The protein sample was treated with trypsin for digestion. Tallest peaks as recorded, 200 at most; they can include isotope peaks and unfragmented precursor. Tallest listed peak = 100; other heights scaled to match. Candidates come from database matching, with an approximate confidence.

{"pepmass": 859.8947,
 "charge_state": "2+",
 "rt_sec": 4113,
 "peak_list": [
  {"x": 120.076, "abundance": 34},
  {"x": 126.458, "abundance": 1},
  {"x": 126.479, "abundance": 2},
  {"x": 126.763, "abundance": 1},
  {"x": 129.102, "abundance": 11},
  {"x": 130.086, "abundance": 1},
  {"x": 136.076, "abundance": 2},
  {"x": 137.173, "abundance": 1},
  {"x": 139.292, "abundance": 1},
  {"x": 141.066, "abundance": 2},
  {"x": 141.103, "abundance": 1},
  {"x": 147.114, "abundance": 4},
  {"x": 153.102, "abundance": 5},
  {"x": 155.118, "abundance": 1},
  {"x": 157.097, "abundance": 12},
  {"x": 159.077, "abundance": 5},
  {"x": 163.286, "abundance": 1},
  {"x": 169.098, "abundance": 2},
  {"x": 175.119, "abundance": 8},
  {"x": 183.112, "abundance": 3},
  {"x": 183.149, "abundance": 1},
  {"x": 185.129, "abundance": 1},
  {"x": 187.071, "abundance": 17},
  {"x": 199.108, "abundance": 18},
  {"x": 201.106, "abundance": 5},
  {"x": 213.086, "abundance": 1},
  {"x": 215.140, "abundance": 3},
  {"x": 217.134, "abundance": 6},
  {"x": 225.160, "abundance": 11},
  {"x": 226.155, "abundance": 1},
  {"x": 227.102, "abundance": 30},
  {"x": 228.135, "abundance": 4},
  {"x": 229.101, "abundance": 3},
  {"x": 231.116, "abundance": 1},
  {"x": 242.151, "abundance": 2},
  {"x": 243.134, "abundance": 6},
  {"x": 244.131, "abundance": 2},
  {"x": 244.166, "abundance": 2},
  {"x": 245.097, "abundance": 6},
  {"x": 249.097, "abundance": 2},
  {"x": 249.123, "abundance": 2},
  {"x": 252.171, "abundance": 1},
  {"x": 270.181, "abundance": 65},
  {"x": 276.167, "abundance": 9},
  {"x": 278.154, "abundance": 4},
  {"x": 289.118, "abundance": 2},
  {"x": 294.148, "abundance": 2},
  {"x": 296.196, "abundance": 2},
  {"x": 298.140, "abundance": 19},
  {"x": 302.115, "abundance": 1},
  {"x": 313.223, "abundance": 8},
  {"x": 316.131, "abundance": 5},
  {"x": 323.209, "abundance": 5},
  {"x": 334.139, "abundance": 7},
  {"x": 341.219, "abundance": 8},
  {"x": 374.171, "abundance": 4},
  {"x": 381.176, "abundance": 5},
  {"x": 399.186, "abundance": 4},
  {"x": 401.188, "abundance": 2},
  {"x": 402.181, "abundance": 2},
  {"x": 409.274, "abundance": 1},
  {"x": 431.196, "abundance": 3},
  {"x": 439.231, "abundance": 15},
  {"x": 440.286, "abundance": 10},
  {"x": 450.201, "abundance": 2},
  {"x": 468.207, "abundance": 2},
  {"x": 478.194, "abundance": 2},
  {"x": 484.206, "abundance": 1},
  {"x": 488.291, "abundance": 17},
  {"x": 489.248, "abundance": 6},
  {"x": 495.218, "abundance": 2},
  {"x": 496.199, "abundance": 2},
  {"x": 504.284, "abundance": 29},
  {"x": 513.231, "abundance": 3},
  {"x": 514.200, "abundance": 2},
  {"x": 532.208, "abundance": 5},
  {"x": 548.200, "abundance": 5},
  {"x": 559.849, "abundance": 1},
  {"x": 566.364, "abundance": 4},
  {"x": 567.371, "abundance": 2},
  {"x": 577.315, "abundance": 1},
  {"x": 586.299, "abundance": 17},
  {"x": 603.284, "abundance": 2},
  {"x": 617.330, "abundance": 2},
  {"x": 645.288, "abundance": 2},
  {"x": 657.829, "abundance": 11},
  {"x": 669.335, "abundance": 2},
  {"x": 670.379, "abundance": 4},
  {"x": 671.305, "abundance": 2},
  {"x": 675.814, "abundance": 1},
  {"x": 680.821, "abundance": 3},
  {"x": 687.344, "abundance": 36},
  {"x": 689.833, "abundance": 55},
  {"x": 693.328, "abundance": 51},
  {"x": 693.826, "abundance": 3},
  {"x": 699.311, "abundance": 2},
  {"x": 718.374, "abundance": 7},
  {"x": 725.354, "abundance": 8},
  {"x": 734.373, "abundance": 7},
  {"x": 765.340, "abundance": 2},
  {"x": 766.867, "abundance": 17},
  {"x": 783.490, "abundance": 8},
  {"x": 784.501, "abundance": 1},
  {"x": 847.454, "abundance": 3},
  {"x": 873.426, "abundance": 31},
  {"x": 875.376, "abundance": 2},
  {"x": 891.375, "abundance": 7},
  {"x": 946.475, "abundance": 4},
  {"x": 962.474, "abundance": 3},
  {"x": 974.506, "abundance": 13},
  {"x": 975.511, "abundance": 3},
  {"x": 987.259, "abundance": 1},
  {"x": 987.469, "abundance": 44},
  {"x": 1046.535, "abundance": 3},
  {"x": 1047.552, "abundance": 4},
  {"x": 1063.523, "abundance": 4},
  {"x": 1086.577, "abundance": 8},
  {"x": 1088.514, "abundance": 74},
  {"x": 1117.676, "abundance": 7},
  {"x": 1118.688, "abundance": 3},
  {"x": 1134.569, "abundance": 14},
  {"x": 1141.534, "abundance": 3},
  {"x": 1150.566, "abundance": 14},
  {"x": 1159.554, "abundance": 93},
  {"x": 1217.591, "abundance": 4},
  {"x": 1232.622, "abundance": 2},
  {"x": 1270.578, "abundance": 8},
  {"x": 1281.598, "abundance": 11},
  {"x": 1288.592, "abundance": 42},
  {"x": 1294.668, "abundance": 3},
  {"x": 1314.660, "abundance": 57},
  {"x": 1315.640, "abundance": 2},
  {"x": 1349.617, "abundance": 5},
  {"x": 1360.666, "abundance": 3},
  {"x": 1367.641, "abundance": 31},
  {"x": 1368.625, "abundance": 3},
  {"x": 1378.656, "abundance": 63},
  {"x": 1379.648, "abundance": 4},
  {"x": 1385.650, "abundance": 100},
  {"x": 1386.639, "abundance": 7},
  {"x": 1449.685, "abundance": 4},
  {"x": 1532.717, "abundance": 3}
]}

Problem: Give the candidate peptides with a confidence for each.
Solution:
1. GEFPEATNWTFYTR [high, 99%]

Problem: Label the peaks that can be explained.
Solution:
mz,ion
136.076,immonium Y
159.077,a2
175.119,y1
187.071,b2
199.108,int PE-CO
227.102,int PE
249.123,int TF
276.167,y2
298.140,int PEA
316.131,b3-H2O
334.139,b3
374.171,int EFP
399.186,int PEAT
431.196,b4
439.231,y3
513.231,int TFYT
586.299,y4
669.335,y5-H2O
687.344,y5
693.328,y11²⁺
693.826,y11²⁺+i
699.311,int PEATNW
766.867,y12²⁺
873.426,y6
987.469,y7
1088.514,y8
1141.534,y9-H2O
1159.554,y9
1270.578,y10-H2O
1288.592,y10
1367.641,y11-H2O
1368.625,y11-NH3
1385.650,y11
1532.717,y12

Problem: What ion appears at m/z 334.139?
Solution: At m/z 334.139 the ion is b3, which denotes the first 3 residues (GEF), charge 1+.

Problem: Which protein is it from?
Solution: Protein transport protein SEC31 (SMACR_06728, A0A8S8ZL78), residues 290 to 303.

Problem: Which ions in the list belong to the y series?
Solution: y1, y2, y3, y4, y5, y6, y7, y8, y9, y10, y11 and y12.

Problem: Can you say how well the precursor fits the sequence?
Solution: By calculation the m/z is 859.8941, which means an error of +0.7 ppm.